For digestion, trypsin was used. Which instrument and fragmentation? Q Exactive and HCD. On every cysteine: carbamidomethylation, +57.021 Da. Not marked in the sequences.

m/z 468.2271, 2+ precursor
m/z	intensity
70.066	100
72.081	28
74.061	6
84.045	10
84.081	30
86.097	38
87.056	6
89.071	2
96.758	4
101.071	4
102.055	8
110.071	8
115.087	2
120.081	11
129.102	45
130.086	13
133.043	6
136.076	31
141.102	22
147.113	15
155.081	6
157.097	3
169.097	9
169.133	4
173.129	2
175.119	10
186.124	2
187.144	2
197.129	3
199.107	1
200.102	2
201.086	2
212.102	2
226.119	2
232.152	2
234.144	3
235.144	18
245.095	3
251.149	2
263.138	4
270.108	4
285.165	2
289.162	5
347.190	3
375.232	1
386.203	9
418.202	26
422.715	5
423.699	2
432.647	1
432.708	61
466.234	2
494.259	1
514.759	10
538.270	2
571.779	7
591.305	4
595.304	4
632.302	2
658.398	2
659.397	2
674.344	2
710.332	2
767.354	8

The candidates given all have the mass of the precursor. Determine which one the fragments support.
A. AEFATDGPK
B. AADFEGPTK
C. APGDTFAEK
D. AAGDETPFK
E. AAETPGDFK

C, namely APGDTFAEK.

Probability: 99%
What each peak is: imm P (70.066) | imm T (74.061) | imm E-18 (84.045) | imm K-17 (84.081) | imm E (102.055) | imm F (120.081) | y1-18 (129.102) | y1-17 (130.086) | a2 (141.102) | y1 (147.113) | b2 (169.097) | b3 (226.119) | int. PGD (270.108) | y3 (347.190) | y8-18(2+) (423.699) | y8(2+) (432.708) | y4 (494.259) | y5 (595.304) | y6 (710.332) | y7 (767.354)